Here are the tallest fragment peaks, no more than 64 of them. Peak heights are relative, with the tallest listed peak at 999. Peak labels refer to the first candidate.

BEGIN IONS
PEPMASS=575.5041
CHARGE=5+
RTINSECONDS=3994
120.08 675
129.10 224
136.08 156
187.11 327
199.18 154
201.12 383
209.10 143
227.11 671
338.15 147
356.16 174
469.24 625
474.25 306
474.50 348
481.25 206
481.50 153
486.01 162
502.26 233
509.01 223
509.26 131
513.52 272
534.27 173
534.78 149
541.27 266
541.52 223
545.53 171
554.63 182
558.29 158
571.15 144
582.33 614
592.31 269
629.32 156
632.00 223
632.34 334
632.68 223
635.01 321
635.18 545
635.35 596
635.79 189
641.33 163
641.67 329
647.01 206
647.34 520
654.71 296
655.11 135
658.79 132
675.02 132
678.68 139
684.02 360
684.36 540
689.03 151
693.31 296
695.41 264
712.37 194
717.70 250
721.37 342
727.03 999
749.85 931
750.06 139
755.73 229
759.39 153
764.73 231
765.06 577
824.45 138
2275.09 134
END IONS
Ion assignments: y2 +HA at 227.11, y3 +E at 356.16, y4 +L at 469.24, y5 +L at 582.33, y6 +L at 695.41, y7 +E at 824.45, b14³⁺ at 592.31, b15³⁺ +F at 641.33, b16³⁺ +Q at 684.02, b17³⁺ +E at 727.03, b18³⁺ +L at 764.73, y2-H2O at 209.10, y3-H2O at 338.15, imm(F) at 120.08, b15³⁺ M+1 at 641.67, b18³⁺ M+1 at 765.06
Peptide call: DQHQRQIQRRAKDNFQELLLEHA (prob. 0.90)
Mods: none
Theoretical neutral mass: 2872.4805 Da
Explained intensity: 34%
Backbone bonds with an ion: 8 of 22
Precursor neutral mass: 2872.484 Da
Residues the ladder does not order: D1-N14, H22-A23

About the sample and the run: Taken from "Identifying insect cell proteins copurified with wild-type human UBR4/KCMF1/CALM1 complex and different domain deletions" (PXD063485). The material is from Trichoplusia ni. Recorded for this sample: strain: High Five cells; material: purified recombinant human UBR4/KCMF1/CALM1 complex with copurified insect proteins; extract: HisTrap affinity and size-exclusion purification. Enzyme: Asp-N. Recorded with HCD fragmentation (instrument: Orbitrap Exploris 480).